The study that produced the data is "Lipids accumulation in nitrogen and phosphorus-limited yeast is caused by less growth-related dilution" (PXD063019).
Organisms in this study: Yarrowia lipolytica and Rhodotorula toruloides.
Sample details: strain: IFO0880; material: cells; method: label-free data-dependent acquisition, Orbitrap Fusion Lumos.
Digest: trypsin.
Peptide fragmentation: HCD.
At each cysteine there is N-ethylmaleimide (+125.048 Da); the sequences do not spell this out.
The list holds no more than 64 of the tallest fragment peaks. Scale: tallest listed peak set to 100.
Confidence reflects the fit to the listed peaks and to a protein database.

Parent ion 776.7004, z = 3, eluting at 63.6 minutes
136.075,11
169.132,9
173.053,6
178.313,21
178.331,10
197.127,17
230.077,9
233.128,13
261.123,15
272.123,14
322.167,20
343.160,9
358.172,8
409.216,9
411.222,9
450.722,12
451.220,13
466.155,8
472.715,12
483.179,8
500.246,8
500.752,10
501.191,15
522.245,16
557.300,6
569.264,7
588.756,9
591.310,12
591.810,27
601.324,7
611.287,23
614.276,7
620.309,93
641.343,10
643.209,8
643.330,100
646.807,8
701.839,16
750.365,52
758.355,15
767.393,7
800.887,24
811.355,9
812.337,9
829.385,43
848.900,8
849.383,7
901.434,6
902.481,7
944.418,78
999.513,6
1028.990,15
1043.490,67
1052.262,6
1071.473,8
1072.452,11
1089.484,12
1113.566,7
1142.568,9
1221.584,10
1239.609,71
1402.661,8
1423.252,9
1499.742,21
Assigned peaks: 136.075 [immonium Y], 169.132 [internal PV-CO], 173.053 [b2], 197.127 [internal PV], 230.077 [internal ND], 233.128 [internal PY-CO], 261.123 [internal PY], 272.123 [b3], 322.167 [y5 2+], 343.160 [internal NDL], 409.216 [y3], 411.222 [internal PVVD], 472.715 [y8 2+], 483.179 [b5-H2O], 501.191 [b5], 522.245 [y9 2+], 614.276 [b6], 620.309 [y11 2+], 643.330 [y5], 701.839 [y12 2+], 750.365 [y13 2+], 758.355 [y6], 800.887 [y14 2+], 811.355 [b8-H2O], 812.337 [b8-NH3], 848.900 [y15-H2O 2+], 849.383 [y15-NH3 2+], 944.418 [y8], 1028.990 [y18 2+], 1043.490 [y9], 1071.473 [b10-H2O], 1072.452 [b10-NH3], 1089.484 [b10], 1142.568 [y10], 1221.584 [y11-H2O], 1239.609 [y11], 1402.661 [y12], 1499.742 [y13]
Proposed sequence: DGVNDLNTPYPVVDADPHFSR
How sure: very high
Chemical formula: C102H150N28O35; Calculated mass: 2327.0818 Da; Share of listed intensity explained: 74%; Bonds covered: 14 of 20; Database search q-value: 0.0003; Protein match: BY PROTMAP: gi|472580641|gb|EMS18425.1| NADH:ubiquinone oxidoreductase 21kD subunit [Rhodosporidium toruloides NP11] gi|647397128|emb|CDR39920.1| RHTO0S04e12024g1_1 [Rhodosporidium toruloides] (FGENESH: predicted gene_8.473, A0A0K3CJC5); Neutral mass: 2327.079 Da; Stretches of unproven order: D1-G2, N4-D5, D14-A15, P17-H18, F19-R21